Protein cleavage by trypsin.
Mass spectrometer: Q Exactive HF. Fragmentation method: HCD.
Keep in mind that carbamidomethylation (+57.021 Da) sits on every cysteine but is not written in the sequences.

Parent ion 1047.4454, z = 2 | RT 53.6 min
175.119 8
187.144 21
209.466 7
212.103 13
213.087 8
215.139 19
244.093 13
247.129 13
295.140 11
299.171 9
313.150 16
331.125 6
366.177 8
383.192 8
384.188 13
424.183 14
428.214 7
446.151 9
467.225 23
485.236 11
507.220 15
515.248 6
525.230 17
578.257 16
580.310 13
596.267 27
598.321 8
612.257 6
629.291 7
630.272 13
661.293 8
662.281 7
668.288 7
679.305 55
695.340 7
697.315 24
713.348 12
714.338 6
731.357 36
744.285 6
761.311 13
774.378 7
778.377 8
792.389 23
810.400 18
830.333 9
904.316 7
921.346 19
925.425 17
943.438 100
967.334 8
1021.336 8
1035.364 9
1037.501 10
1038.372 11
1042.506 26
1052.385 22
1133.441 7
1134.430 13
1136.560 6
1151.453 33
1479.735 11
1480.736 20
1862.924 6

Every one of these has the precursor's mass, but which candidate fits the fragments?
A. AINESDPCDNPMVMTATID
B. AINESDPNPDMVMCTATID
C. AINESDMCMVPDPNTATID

Candidate C, AINESDMCMVPDPNTATID.

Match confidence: 99%
Peak labels: 247.129 [y2] | 731.357 [y7] | 943.438 [y9] | 1042.506 [y10] | 299.171 [b3] | 428.214 [b4] | 515.248 [b5] | 630.272 [b6] | 761.311 [b7] | 921.346 [b8] | 1052.385 [b9] | 1151.453 [b10] | 713.348 [y7-H2O] | 925.425 [y9-H2O] | 612.257 [b6-H2O] | 744.285 [b7-NH3] | 904.316 [b8-NH3] | 1035.364 [b9-NH3] | 1133.441 [b10-H2O] | 1134.430 [b10-NH3] | 187.144 [int. TI-CO] | 212.103 [int. PN] | 213.087 [int. PD] | 215.139 [int. TI] | 244.093 [int. NE] | 295.140 [int. PNT-H2O] | 313.150 [int. PNT] | 331.125 [int. NES] | 384.188 [int. PNTA] | 424.183 [int. PDPN] | 446.151 [int. NESD] | 485.236 [int. PNTAT] | 525.230 [int. PDPNT] | 596.267 [int. PDPNTA] | 598.321 [int. PNTATI]